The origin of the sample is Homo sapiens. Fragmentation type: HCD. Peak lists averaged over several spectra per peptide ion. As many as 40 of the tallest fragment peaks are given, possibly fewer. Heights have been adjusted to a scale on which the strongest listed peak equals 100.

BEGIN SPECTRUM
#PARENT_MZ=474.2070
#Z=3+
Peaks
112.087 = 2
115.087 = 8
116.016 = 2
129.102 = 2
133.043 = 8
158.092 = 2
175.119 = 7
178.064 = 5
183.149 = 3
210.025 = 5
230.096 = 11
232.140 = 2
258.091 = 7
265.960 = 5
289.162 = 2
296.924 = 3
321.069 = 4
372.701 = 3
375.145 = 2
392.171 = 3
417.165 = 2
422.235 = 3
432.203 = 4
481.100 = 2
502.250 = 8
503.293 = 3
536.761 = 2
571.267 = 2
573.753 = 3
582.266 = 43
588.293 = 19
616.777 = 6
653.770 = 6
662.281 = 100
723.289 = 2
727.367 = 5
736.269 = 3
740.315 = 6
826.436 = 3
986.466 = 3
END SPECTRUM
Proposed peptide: PC(+57.02)C(+57.02)C(+57.02)VRPVC(+57.02)GR [99%]
Modified residues: carbamidomethylation on C2, carbamidomethylation on C3, carbamidomethylation on C4 and carbamidomethylation on C9; Matched intensity: 81%; Backbone bonds with an ion: 9 of 10; Residues whose order the peaks leave open: P7-V8
Peak labels: 112.087 (imm. R-17) | 133.043 (imm. C(cam)) | 158.092 (y1-17) | 175.119 (y1) | 230.096 (a2) | 232.140 (y2) | 258.091 (b2) | 321.069 (C(+57.02)C(+57.02) internal) | 372.701 (y6^2) | 375.145 (y3-17) | 392.171 (y3) | 417.165 (b6^2) | 422.235 (y7^2) | 481.100 (C(+57.02)C(+57.02)C(+57.02) internal) | 502.250 (y8^2) | 571.267 (y5-17) | 573.753 (y9-17^2) | 582.266 (y9^2) | 588.293 (y5) | 653.770 (y10-17^2) | 662.281 (y10^2) | 727.367 (y6-17) | 826.436 (y7-17) | 986.466 (y8-17)